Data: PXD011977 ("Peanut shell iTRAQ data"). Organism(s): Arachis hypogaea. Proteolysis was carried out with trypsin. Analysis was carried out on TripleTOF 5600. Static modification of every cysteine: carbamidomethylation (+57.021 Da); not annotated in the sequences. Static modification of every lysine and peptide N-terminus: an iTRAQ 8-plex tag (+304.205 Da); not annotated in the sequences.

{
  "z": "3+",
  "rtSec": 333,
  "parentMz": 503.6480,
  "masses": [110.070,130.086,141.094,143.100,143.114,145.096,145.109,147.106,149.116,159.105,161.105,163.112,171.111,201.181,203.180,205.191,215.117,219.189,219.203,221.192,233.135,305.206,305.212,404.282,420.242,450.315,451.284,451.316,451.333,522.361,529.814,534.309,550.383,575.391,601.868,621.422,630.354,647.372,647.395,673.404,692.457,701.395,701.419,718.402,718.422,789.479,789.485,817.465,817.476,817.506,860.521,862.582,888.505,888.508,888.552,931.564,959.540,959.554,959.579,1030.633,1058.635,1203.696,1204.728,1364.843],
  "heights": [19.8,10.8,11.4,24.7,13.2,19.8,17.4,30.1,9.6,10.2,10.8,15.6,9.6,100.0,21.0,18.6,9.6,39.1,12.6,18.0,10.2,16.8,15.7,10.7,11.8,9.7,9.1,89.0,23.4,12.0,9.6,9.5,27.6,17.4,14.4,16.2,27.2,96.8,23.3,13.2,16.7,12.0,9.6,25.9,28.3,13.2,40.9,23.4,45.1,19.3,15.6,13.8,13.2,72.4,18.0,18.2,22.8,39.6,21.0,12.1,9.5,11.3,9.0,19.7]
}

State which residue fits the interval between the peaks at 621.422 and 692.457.
The gap amounts to 71.035; the matching residue is alanine (A) at residue mass 71.037.

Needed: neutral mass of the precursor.
The calculation (m/z − 1.00728) × 3 returns 1507.922 Da.

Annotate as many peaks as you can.
305.212: tag ion | 451.316: y1 | 529.814: b8²⁺ | 550.383: y2 | 621.422: y3 | 630.354: b3-NH3 | 647.372: b3 | 692.457: y4 | 701.395: b4-NH3 | 718.422: b4 | 789.485: a5 | 817.476: b5 | 860.521: a6 | 888.508: b6 | 931.564: a7 | 959.554: b7 | 959.579: y7-H2O | 1030.633: y8-H2O | 1058.635: b8

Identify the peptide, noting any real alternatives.
RADAVAAVK
Conf.: 0.99

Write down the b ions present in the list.
b3, b4, b5, b6, b7 and b8.

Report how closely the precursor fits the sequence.
The m/z should be 503.6505 in theory, so the error is -4.9 ppm.

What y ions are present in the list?
y1, y2, y3 and y4.